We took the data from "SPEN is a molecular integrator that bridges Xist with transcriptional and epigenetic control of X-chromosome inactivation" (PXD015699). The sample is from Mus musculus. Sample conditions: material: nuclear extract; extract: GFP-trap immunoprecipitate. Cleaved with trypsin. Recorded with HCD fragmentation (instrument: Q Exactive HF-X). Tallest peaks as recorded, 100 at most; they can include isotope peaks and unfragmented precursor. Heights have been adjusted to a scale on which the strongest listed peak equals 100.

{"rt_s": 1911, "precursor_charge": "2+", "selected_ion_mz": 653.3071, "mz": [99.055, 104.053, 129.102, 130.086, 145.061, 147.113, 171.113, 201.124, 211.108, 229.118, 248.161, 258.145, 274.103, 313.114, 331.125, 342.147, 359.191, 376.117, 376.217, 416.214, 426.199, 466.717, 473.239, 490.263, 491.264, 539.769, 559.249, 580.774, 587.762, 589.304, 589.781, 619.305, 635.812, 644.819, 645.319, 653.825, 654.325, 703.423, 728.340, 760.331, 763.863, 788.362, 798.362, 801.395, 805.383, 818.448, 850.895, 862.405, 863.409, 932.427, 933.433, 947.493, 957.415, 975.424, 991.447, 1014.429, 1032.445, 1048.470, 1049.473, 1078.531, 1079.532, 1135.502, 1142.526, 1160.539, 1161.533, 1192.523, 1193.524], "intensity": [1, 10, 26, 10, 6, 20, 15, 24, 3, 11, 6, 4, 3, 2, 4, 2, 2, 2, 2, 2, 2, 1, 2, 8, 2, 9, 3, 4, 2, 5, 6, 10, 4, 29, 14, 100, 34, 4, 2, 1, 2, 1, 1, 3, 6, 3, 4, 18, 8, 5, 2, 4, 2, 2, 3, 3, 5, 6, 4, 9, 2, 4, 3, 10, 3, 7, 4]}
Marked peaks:
y1-H2O	129.10
y1	147.11
y7	862.41
b2	171.11
y5	619.31
y1-NH3	130.09
y4	490.26
y7 M+1	863.41
y11	1192.52
y9	1048.47
y6	805.38
y2	248.16
y11 M+1	1193.52
int GSGE	331.13
y10	1135.50
y9 M+1	1049.47
b3	258.15
y8	991.45
y10-H2O(2+)	559.25
int SGE	274.10
y3-NH3	359.19
b5-H2O	426.20
y3	376.22
y11-H2O(2+)	587.76
y4-NH3	473.24
y4 M+1	491.26
y6-NH3	788.36
Possible sequences:
#1 LGSGEGWENQTK (confidence 0.99)
PTMs: none; Molecular formula: C55H84N16O21; Theoretical neutral mass: 1304.5997 Da; Precursor mass error: -0.0 ppm; Matched intensity: 35%; Source protein: Zinc finger protein 646 (Zfp646, Q6NV66); Taxon: Mus musculus